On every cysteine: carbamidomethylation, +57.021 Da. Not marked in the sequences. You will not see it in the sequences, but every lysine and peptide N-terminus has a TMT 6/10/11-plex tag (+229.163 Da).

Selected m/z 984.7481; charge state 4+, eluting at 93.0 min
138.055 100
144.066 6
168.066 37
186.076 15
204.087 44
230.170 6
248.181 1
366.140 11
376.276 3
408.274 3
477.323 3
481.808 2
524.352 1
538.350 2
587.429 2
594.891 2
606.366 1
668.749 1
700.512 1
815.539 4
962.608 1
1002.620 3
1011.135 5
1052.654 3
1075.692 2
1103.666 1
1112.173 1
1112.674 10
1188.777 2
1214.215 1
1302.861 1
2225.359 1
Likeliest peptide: KLDFIILNETK, glycosylated (about 1915 Da of glycan, composition uncertain) 90%
Precursor neutral mass: 3934.963 Da
Matched peaks: oxonium HexNAc fragment = 138.055, oxonium HexNAc fragment = 144.066, oxonium HexNAc-2H2O = 168.066, oxonium HexNAc-H2O = 186.076, oxonium HexNAc = 204.087, cleaved tag = 230.170, oxonium HexHexNAc = 366.140, y1 = 376.276, b3++ = 408.274, y2 = 477.323, b4++ = 481.808, b5++ = 538.350, b1 = 587.429, b6++ = 594.891, y3 = 606.366, b2 = 700.512, b3 = 815.539, b4 = 962.608, Y0++ = 1011.135, b5 = 1075.692, Y1++ = 1112.674, b6 = 1188.777, Y2++ = 1214.215

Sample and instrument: Sample source (organism): Homo sapiens. Protease: trypsin. The fragmentation method was HCD, and the measurements were made on Q Exactive HF.